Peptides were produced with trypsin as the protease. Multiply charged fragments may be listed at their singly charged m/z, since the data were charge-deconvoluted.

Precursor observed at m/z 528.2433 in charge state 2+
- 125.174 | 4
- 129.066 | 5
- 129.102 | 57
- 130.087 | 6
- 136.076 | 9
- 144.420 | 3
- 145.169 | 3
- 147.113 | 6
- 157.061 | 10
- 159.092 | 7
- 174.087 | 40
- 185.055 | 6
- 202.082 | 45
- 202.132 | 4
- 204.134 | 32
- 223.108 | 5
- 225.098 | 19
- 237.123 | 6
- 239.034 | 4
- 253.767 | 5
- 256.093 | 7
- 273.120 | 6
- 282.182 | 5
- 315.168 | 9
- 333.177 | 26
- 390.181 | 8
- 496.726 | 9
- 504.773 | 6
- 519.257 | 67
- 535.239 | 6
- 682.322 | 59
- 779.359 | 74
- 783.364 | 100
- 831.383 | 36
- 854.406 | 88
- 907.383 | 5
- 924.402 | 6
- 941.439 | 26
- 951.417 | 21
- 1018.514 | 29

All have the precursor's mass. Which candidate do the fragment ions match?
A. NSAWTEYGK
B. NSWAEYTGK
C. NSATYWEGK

Candidate C.

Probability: 0.99
Annotated peaks: y_1-H2O 129.102, y_1-NH3 130.087, imm. Y 136.076, y_1 147.113, imm. W 159.092, a_2 174.087, b_2-NH3 185.055, b_2 202.082, y_2 204.134, b_3-NH3 256.093, b_3 273.120, y_3-H2O 315.168, y_3 333.177, y_4 519.257, y_5 682.322, y_6 783.364, y_7 854.406, y_8 941.439